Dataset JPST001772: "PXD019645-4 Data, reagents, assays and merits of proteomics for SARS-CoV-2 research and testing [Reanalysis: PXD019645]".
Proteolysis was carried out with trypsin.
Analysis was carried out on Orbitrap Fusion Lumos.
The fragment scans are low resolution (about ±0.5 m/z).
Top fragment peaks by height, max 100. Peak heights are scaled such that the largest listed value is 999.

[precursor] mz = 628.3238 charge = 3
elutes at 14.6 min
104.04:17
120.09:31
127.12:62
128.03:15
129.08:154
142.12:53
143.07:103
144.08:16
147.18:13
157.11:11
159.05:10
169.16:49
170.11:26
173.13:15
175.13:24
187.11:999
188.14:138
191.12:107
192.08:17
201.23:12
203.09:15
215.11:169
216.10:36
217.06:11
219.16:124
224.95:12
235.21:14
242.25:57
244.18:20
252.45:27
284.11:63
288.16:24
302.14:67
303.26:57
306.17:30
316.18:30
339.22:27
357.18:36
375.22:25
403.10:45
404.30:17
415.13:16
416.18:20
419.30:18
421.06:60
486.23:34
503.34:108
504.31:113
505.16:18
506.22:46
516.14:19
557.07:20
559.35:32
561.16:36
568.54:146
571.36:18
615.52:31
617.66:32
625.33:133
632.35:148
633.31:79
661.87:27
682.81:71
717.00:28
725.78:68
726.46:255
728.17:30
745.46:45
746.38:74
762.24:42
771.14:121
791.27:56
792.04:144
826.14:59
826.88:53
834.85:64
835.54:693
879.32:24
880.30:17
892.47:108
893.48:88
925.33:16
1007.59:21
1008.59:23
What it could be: {"DVSMSDLKDFLESIRK": 0.99}
Theoretical neutral mass: 1881.9506 Da | Error: -0.6 ppm | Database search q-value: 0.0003 | Precursor neutral mass: 1881.950 Da | Order taken from the database: D1-V2, M4-D6, S13-K16
Peak assignments: {"y4": 503.34, "y5": 632.35, "y6": 745.46, "y7": 892.47, "y8": 1007.59, "y8++": 504.31, "y9++": 568.54, "y10++": 625.33, "y14++": 834.85, "b2": 215.11, "b3": 302.14, "y1-H2O": 129.08, "b3-H2O": 284.11, "a2": 187.11, "immonium F": 120.09, "y5 13C": 633.31}